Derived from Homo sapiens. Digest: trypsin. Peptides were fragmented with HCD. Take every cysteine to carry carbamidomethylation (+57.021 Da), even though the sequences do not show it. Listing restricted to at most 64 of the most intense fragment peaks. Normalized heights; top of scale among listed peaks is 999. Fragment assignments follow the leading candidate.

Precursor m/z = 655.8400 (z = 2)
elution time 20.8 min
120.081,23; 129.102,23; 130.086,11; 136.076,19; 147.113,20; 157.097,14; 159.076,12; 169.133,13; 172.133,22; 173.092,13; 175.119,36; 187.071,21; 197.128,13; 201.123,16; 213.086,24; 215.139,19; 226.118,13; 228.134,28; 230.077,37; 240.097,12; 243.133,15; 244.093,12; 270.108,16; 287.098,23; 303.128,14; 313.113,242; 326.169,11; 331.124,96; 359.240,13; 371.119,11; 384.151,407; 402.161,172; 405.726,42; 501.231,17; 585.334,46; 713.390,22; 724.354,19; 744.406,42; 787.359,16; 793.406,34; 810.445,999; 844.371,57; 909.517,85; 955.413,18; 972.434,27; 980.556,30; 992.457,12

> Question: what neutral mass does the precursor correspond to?
1309.665 Da, which is the difference m/z − 1.00728 multiplied by 2.

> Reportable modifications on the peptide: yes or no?
Yes. To be listed: carbamylation on the N-terminus.

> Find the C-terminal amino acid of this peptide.
That is arginine (R).

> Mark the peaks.
y1 +R at 175.119, y3 +AL at 359.240, y5 +PE at 585.334, y7 +GA at 713.390, y8 +P at 810.445, y8^2+ at 405.726, y9 +V at 909.517, y10 +A at 980.556, b2 +[Carbamyl]-GE at 230.077, b3 +T at 331.124, b4 +A at 402.161, b5 +V at 501.231, b3-H2O at 313.113, b4-H2O at 384.151, a3 at 303.128, internal-VP-CO at 169.133, internal-TA at 173.092, internal-VP at 197.128, internal-PGA at 226.118

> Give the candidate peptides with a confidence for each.
#1 [Carbamyl]-GETAVPGAPEALR (confidence 0.99)

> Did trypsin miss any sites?
Missed sites: 0.

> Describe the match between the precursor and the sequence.
Theory gives m/z 655.8386; the error is then +2.1 ppm.

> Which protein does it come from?
Glycerol-3-phosphate phosphatase (PGP, A6NDG6), residues 42 to 54.

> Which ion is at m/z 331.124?
m/z 331.124, ion b3, the first 3 residues (GET), charge 1+.